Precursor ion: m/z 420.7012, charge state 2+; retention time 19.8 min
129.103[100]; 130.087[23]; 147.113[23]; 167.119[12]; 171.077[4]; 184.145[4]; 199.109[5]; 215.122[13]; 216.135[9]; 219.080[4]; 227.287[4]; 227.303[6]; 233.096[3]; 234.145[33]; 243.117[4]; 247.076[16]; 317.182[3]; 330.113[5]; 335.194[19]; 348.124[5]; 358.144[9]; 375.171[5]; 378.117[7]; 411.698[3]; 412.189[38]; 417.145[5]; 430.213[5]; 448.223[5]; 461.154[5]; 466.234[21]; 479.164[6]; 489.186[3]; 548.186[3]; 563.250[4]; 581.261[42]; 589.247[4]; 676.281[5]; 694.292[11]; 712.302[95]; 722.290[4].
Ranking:
1) KMDMTSK: 0.99
Elemental formula: C33H61N9O12S2; Calculated monoisotopic mass: 839.3881 Da; Error: -0.3 ppm; Intensity explained: 88%; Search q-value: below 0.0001; Stretches of unproven order: none
Ions assigned: 129.103 = y(1)-H2O; 130.087 = y(1)-NH3; 147.113 = y(1); 216.135 = y(2)-H2O; 219.080 = int. MD-CO; 233.096 = int. MT; 234.145 = y(2); 243.117 = b(2)-NH3; 247.076 = int. MD; 317.182 = y(3)-H2O; 330.113 = int. DMT-H2O; 335.194 = y(3); 348.124 = int. DMT; 358.144 = b(3)-NH3; 375.171 = b(3); 378.117 = int. MDM; 411.698 = parent-H2O^2; 412.189 = parent-NH3^2; 448.223 = y(4)-H2O; 466.234 = y(4); 479.164 = int. MDMT; 489.186 = b(4)-NH3; 563.250 = y(5)-H2O; 581.261 = y(5); 589.247 = b(5)-H2O; 676.281 = b(6)-H2O; 694.292 = b(6); 712.302 = y(6)

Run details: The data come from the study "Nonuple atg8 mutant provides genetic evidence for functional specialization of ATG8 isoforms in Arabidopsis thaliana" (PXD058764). This one is from Arabidopsis thaliana. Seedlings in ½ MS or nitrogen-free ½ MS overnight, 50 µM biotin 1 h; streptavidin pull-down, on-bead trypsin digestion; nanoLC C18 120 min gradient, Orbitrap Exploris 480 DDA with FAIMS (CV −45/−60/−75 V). Sample details: strain: Col-0; material: seedlings, 7-day-old; extract: streptavidin pull-down of biotinylated proteins, on-bead trypsin digest. Cleaved with trypsin. Acquisition details: instrument Orbitrap Exploris 480, fragmentation HCD.